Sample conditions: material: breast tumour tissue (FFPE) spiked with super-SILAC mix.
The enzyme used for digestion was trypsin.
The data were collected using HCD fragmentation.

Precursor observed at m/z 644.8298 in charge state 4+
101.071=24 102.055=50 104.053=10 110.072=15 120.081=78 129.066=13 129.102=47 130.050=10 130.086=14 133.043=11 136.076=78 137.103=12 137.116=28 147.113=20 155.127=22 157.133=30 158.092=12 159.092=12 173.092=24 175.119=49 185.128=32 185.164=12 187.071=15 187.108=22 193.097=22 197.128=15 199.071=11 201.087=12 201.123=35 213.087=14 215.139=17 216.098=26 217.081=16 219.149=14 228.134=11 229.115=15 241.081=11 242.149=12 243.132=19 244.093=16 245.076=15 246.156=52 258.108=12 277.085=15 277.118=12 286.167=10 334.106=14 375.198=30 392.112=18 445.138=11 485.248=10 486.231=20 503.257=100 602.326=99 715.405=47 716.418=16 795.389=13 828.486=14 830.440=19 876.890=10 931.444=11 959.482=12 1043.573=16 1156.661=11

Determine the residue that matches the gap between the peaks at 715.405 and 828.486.
The interval measures 113.081 and matches leucine or isoleucine (L/I), residue mass 113.084.

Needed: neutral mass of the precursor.
In daltons, 2575.290, from (m/z − 1.00728) × 4.

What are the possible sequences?
KKLETDISQIQGEM[+15.9949]EDIVQEAR
Probability: 99%

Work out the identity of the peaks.
y1 at 175.119; y2 at 246.156; y3 at 375.198; y4 at 503.257; y5 at 602.326; y7 at 830.440; y8 at 959.482; b2(2+) at 129.102; b6 at 715.405; b7 at 828.486; b9 at 1043.573; b10 at 1156.661; b16(2+) at 931.444; y1-NH3 at 158.092; y4-H2O at 485.248; y4-NH3 at 486.231; int(GEM[+15.9949]) at 334.106; int(M[+15.9949]ED) at 392.112; imm Q at 101.071; imm E at 102.055; imm M at 104.053

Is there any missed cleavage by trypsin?
The enzyme failed to cut after K1 and K2, giving a count of 2.

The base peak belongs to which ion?
The identity of the m/z 503.257 peak is y4: the last 4 residues (QEAR), charge 1+.

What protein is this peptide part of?
Myosin-4 (MYH4, Q9Y623), residues 1732 to 1753.